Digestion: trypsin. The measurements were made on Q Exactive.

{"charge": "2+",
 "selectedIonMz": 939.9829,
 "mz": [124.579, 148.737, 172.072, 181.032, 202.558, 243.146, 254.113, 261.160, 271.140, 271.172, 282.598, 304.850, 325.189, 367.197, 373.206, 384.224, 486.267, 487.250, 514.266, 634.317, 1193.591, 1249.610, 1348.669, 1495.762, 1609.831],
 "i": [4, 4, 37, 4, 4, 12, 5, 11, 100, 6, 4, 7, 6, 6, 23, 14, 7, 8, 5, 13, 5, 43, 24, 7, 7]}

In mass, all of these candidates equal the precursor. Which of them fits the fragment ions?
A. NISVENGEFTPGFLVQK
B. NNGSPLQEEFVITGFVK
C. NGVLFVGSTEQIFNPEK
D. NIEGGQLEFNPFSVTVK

C, that is, NGVLFVGSTEQIFNPEK. b and y ions matched: 0 for A, 0 for B, 9 for C and 0 for D.

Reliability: 0.99
What each peak is: b(2) (172.072) | a(3) (243.146) | b(3)-NH3 (254.113) | internal LF (261.160) | b(3) (271.140) | b(4)-NH3 (367.197) | y(3) (373.206) | b(4) (384.224) | y(4) (487.250) | b(5)-NH3 (514.266) | y(5) (634.317) | y(11) (1249.610) | y(12) (1348.669) | y(13) (1495.762)